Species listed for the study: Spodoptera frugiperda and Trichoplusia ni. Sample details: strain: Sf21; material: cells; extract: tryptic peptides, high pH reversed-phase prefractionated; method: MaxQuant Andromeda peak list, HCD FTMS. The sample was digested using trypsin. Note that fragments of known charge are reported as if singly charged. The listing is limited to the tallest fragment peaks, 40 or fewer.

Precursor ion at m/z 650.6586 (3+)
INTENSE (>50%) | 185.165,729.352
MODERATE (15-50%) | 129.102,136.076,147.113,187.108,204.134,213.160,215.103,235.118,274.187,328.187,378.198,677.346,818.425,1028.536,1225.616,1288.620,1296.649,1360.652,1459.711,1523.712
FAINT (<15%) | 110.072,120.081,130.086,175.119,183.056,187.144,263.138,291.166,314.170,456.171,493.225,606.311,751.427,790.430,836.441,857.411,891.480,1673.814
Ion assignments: y1 at 147.113, y2 at 204.134, y3 at 291.166, y4 at 378.198, y5 at 493.225, y6 at 606.311, y7 at 677.346, y8 at 790.430, y9 at 891.480, y10 at 1028.536, y14 at 1360.652, y15 at 1523.712, b2 at 213.160, b3 at 328.187, y1-H2O at 129.102, y1-NH3 at 130.086, y2-NH3 at 187.108, y13-CH4SO at 1225.616, y14-CH4SO at 1296.649, y15-CH4SO at 1459.711, y17-CH4SO at 1673.814, a2 at 185.165, VD internal at 215.103, VY internal at 263.138, VDV internal at 314.170, immonium H at 110.072, immonium Y at 136.076
ID: IVDVYAGGM[Oxidation]HTIALDSSGK
Est. probability: 99%
Alternative assignments: none
Molecular formula: C84H136N22O29S; Theoretical neutral mass: 1948.9564 Da; Error: -1.3 ppm; Share of listed intensity explained: 73%; Stretches of unproven order: I1-V2, A6-M9